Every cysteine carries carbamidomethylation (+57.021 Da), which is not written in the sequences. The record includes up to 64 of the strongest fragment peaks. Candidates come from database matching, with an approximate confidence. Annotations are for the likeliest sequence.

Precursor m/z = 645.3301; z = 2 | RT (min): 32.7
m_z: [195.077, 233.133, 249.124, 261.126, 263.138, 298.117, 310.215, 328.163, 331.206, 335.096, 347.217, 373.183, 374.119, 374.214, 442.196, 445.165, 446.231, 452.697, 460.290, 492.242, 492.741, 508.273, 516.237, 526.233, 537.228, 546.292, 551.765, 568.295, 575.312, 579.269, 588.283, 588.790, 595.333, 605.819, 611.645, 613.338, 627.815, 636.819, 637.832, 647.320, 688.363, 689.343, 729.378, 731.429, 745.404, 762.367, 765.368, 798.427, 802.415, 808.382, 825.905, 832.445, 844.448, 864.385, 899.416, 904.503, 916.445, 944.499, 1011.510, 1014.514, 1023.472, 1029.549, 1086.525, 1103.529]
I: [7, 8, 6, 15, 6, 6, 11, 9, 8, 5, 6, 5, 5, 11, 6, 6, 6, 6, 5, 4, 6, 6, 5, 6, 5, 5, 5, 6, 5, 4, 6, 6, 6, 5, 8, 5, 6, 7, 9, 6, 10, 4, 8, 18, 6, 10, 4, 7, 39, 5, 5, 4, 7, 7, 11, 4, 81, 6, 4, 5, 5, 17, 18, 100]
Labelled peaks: 331.206 = y3 +GVR; 446.231 = y4 +D; 688.363 = y6 +EL; 802.415 = y8 +GG; 916.445 = y9 +N; 1029.549 = y10 +L; 261.126 = b2 +M(ox)L; 374.214 = b3 +L; 899.416 = y9-NH3; 1011.510 = y10-H2O; 233.133 = a2; 636.819 = prec-NH3++
Top hit: M(ox)LLNGGELDGVR, firm
Calculated mass: 1288.6445 Da
Explained intensity: 34%
Backbone bonds with an ion: 6 of 11
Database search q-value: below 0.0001
Protein: Beta-lactamase family protein (CCNA_03294, A0A0H3CB89)
Residues: 285-296

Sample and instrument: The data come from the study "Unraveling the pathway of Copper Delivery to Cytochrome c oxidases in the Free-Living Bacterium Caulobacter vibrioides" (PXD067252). The sample derives from Caulobacter vibrioides NA1000. Proteins were proteolysed with trypsin. MS used: timsTOF Pro.